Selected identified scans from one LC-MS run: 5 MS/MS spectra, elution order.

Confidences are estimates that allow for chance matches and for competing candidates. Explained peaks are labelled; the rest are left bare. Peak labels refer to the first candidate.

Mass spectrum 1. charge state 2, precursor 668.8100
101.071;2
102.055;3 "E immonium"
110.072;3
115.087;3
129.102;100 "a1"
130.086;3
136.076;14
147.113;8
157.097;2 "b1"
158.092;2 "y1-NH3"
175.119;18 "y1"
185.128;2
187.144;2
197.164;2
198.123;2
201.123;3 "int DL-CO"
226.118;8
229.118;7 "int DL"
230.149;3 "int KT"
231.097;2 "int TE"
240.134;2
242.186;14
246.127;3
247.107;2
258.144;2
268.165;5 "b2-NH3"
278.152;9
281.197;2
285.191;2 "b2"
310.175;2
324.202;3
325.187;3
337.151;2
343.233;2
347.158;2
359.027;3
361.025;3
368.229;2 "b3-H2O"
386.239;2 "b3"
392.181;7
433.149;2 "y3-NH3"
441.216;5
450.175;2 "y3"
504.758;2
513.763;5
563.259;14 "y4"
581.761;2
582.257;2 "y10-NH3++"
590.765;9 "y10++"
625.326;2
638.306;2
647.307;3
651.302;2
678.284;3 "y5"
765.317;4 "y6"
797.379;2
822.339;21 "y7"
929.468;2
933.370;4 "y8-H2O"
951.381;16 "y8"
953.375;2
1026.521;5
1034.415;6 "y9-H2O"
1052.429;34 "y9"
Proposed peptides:
1. [+43.0058]-LKTEGSDLC[+57.0215]DR	secure, 99%
Chemical formula: C52H89N17O22S; Monoisotopic mass: 1335.6089 Da; Intensity explained: 65%; Neutral mass: 1335.605 Da

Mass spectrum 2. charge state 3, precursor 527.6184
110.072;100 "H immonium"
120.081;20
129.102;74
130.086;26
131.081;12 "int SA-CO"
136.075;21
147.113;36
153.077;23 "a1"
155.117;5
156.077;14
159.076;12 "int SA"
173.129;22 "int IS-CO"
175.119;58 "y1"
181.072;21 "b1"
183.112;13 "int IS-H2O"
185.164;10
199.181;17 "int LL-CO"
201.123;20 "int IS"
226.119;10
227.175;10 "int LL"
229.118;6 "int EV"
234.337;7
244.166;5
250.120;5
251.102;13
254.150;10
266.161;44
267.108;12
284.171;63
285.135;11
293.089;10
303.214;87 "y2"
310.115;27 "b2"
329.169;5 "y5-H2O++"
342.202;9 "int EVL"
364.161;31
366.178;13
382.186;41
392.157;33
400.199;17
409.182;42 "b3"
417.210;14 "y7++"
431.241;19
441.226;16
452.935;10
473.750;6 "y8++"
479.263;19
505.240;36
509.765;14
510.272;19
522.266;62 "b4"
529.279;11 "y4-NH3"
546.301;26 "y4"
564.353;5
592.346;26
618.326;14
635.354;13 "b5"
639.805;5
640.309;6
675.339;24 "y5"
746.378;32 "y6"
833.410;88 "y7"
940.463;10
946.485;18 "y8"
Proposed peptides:
1. [+43.0058]-HEVLLISAEQDKR	secure, 99%
Chemical formula: C67H113N21O23; Monoisotopic mass: 1579.8318 Da; Intensity explained: 52%; Neutral mass: 1579.833 Da

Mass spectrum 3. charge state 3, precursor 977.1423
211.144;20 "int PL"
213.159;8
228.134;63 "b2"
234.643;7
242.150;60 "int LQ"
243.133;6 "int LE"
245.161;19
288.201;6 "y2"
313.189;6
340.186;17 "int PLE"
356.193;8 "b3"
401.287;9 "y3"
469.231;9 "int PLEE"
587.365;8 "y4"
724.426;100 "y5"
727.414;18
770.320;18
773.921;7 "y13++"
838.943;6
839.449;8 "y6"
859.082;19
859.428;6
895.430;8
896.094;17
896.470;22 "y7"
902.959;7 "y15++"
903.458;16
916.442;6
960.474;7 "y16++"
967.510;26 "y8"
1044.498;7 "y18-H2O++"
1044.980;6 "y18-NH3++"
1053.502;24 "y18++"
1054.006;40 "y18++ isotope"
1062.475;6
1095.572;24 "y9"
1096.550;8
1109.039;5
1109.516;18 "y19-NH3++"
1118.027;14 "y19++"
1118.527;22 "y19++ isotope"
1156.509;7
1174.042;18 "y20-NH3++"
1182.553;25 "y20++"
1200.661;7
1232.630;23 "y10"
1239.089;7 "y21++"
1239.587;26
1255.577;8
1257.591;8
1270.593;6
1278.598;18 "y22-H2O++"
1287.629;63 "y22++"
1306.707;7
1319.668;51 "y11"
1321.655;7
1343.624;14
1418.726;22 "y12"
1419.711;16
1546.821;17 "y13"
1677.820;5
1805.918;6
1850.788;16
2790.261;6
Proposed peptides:
1. [+43.0058]-ALQPLEEGEDEEKVSHQAGDHWLIR	secure, 99%
Chemical formula: C126H193N37O44; Monoisotopic mass: 2928.4002 Da; Intensity explained: 71%; Neutral mass: 2928.405 Da

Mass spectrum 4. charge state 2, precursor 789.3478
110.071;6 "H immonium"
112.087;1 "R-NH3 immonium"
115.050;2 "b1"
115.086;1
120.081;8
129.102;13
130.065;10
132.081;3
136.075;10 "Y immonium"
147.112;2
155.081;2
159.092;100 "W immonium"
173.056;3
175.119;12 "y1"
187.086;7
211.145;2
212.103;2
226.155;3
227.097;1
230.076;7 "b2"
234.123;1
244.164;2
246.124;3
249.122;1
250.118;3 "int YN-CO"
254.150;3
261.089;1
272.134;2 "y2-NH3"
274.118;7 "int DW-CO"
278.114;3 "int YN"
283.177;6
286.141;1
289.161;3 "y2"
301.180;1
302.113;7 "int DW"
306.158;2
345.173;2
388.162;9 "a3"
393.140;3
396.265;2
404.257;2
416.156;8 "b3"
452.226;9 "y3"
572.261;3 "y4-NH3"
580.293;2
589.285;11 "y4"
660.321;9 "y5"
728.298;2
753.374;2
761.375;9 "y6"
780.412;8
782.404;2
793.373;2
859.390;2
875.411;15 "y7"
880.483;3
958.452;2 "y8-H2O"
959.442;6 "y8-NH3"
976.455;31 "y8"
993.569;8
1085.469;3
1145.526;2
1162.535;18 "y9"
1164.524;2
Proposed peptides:
1. [+43.0058]-ADWWTNTAHYNR	secure, 99%
Chemical formula: C70H92N22O21; Monoisotopic mass: 1576.6807 Da; Intensity explained: 70%; Neutral mass: 1576.681 Da

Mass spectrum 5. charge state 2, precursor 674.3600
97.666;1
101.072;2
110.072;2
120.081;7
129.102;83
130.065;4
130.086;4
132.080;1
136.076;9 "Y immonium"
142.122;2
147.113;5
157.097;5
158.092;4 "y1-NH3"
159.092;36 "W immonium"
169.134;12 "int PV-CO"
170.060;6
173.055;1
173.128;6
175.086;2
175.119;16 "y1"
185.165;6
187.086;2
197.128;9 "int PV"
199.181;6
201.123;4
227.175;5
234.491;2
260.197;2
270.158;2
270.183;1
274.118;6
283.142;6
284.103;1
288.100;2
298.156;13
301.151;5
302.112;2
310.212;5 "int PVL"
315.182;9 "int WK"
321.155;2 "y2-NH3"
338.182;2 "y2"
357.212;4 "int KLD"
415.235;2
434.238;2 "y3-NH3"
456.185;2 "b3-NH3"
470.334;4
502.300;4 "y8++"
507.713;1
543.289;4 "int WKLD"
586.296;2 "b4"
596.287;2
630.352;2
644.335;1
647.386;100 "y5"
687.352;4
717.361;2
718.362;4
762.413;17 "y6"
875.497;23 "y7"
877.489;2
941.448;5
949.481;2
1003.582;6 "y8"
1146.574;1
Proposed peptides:
1. [+43.0058]-DWKLDPVLYR	secure, 99%
Chemical formula: C63H94N16O17; Monoisotopic mass: 1346.6983 Da; Intensity explained: 54%; Neutral mass: 1346.705 Da

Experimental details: The biological source of the sample is Homo sapiens. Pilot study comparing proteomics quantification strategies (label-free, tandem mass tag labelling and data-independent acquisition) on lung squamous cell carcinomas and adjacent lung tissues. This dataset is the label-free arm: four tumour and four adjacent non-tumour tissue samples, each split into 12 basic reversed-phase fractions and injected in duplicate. Experimental condition: material: lung tissue; clinical group: lung squamous cell carcinoma tumor; method: label-free LC-MS/MS, Q Exactive, basic reversed-phase fractionation; fraction: bRPLC fraction 10. The peptides come from proteins digested with trypsin. Dissociation method: HCD.